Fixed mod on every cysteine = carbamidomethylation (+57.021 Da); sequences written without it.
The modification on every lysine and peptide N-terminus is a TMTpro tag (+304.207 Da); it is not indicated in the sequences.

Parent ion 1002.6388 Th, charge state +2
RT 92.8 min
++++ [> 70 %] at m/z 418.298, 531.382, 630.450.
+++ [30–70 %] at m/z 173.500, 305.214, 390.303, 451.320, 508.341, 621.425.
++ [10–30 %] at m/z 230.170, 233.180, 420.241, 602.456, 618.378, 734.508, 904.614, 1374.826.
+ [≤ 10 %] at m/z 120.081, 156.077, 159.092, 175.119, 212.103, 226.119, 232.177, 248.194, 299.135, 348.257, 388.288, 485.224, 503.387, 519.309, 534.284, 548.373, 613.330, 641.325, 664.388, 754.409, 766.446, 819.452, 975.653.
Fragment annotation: 451.320 y1+ +K | 508.341 y2+ +G | 621.425 y3+ +I | 734.508 y4+ +I | 904.614 y6+ +GL | 975.653 y7+ +A | 1374.826 y11+ | 418.298 b1+ +I | 531.382 b2+ +I | 630.450 b3+ +V | 390.303 a1+ | 503.387 a2+ | 602.456 a3+ | 212.103 int PN | 299.135 int PNS | 305.214 cleaved tag
First choice: IIVPNSTAGLIIGK (about even, 50%) or LIVPNSTAGLIIGK (about even, 50%)
Neutral mass: 2003.263 Da

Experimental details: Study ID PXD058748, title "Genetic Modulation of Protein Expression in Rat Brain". The sample was taken from Rattus norvegicus. Experimental condition: material: whole brain. The sample was digested using trypsin. Spectra from Orbitrap Fusion, fragmentation method HCD.